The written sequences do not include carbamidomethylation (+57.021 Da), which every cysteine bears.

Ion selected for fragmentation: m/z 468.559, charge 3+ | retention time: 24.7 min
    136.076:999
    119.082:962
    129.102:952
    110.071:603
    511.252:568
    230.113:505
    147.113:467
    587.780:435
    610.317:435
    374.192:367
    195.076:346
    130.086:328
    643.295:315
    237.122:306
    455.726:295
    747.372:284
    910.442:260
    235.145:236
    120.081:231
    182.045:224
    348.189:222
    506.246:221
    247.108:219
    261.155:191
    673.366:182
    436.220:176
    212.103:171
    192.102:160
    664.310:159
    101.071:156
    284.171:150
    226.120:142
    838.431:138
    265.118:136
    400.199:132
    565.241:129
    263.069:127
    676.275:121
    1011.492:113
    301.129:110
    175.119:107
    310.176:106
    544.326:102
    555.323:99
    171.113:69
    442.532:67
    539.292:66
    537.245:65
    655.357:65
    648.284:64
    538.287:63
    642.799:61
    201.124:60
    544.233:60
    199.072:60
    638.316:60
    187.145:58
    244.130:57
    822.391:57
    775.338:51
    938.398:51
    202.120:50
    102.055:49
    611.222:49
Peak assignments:
y1 +K: 147.11
y2 +N: 261.16
y3 +S: 348.19
y4 +Y: 511.25
y5 +V: 610.32
y6 +H: 747.37
y6++: 374.19
y7 +Y: 910.44
y7++: 455.73
y8 +T: 1011.49
y8++: 506.25
y9++ +Y: 587.78
b2 +TQ: 230.11
y1-H2O: 129.10
y1-NH3: 130.09
y2-NH3: 244.13
y10-H2O++: 642.80
y10-NH3++: 643.30
b2-H2O: 212.10
a2: 202.12
internal YT-CO: 237.12
internal YT-H2O: 247.11
internal YT: 265.12
internal YH: 301.13
internal YHV: 400.20
internal YTYH: 565.24
Q immonium: 101.07
H immonium: 110.07
Y immonium: 136.08
Top candidate: TQYTYHVYSNK
Confidence: very high, 99%
Other possibilities: n/a
Chemical formula: C64H90N16O20 | Calculated monoisotopic mass: 1402.6517 Da | Intensity explained: 66% | From protein: Apolipophorins (100120378, A0A7M7G5E8) | Protein's organism: Nasonia vitripennis | Stretches of unproven order: T1-Q2

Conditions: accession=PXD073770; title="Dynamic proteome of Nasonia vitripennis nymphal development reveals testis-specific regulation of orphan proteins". Species sampled: Nasonia vitripennis. Proteins were proteolysed with trypsin. Instrument used: Q Exactive HF.